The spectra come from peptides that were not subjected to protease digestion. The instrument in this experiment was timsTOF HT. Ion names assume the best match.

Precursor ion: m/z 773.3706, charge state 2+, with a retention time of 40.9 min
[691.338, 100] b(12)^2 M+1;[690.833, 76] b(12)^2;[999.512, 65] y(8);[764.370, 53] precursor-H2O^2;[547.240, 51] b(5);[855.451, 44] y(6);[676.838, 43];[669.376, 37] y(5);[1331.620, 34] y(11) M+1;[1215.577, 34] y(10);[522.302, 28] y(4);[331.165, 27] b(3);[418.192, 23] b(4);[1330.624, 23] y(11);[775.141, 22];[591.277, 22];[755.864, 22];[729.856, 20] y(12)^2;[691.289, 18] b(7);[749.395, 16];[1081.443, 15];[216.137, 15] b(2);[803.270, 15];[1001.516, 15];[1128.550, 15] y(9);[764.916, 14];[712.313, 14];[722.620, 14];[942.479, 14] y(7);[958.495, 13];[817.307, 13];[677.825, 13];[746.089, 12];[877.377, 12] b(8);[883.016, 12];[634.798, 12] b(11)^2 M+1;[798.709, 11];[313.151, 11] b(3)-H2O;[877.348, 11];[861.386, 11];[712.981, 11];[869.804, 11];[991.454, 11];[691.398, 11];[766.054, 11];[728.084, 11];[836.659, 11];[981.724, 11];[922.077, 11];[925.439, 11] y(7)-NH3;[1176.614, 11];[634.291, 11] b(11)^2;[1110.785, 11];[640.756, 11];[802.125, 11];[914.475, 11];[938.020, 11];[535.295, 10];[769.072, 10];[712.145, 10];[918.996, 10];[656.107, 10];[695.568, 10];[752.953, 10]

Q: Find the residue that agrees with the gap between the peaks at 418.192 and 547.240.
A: With a residue mass of 129.043, glutamate (E) matches the gap of 129.048.

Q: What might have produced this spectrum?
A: SKDSEGSWFRSLF [near certain, 99%]

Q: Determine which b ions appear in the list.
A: b2, b3, b4, b5, b7, b8, b11 and b12.